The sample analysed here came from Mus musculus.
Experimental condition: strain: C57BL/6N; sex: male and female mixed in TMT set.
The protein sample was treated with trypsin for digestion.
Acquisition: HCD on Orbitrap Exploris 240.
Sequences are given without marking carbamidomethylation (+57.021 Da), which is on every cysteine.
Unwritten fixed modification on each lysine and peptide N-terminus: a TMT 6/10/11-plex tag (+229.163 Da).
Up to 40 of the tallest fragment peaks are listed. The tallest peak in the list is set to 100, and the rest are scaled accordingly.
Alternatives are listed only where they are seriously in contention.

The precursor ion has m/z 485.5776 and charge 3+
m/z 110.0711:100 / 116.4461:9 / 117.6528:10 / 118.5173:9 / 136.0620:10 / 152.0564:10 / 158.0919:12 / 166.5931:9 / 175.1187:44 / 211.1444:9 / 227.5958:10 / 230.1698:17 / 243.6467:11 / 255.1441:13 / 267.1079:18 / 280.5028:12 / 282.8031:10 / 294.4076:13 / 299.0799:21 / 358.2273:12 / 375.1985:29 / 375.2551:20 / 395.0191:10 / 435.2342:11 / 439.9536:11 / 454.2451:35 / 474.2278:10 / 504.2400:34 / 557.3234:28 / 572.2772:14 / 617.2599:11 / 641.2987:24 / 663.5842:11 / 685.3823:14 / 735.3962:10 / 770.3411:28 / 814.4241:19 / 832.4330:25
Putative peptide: QQAQEHEAER, almost certain, 99%
Mods: only the fixed ones; Calculated monoisotopic mass: 1453.7113 Da; Bonds covered: 7 of 9; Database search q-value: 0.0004; Taxon: Mus musculus; Measured neutral mass: 1453.711 Da; Order not shown by the fragments: Q2-A3, A8-E9
Marked peaks:
H immonium: 110.0711
y1-NH3: 158.0919
y1: 175.1187
whole tag: 230.1698
int(EH): 267.1079
b1: 358.2273
y3: 375.1985
y4: 504.2400
b3: 557.3234
y5: 641.2987
b4: 685.3823
y6: 770.3411
b5: 814.4241